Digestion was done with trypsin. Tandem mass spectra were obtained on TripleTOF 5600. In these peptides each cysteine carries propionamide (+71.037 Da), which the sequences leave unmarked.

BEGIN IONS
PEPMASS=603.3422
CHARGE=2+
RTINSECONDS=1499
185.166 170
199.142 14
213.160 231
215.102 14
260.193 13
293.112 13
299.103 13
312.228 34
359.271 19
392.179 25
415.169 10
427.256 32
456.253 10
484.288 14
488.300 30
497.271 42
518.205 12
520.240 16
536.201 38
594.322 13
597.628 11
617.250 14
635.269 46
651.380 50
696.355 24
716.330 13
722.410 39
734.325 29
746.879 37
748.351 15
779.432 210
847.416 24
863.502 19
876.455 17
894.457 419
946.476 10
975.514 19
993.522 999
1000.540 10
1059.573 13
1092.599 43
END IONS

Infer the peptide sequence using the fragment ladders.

From precursor m/z 603.3422 and charge 2+, the neutral mass comes to 1204.670 Da.

The y-ion series, read from the C-terminus, with a start of 19.018 (water plus a proton):
y2 260.193: +241.175 = a gap, perhaps K + L/I
y3 359.271: +99.078 = V
y4 488.300: +129.029 = E
y5 651.380: +163.080 = Y
y6 722.410: +71.030 = A
y7 779.432: +57.022 = G
y8 894.457: +115.025 = D
y9 993.522: +99.065 = V
y10 1092.599: +99.077 = V
Step from the final y ion to the whole peptide (MH+): 113.08 = L/I

The b series goes from the N-terminus, and its starting value is a proton (1.007):
b2 213.160: +212.153 = a gap, perhaps L/I + V
b3 312.228: +99.068 = V
b4 427.256: +115.028 = D
b(n) 847.416: +420.160 = an open gap
b(n) 946.476: +99.060 = V
b(n) 1059.573: +113.097 = L/I
The last b ion falls 128.09 short of MH+ minus water, which corresponds to K

The matched sequence, LVVDGAYEVIK, has a theoretical mass of 1204.670 Da. Telling L from I takes more than these masses.

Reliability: 99%
Peak assignments: {"260.19": "y2", "359.27": "y3", "488.30": "y4", "651.38": "y5", "722.41": "y6", "779.43": "y7", "894.46": "y8", "993.52": "y9", "497.27": "y9++", "1092.60": "y10", "213.16": "b2", "312.23": "b3", "427.26": "b4", "847.42": "b8", "946.48": "b9", "1059.57": "b10", "876.46": "y8-H2O", "975.51": "y9-H2O", "185.17": "a2", "199.14": "internal VV", "215.10": "internal VD", "293.11": "internal YE", "392.18": "internal YEV"}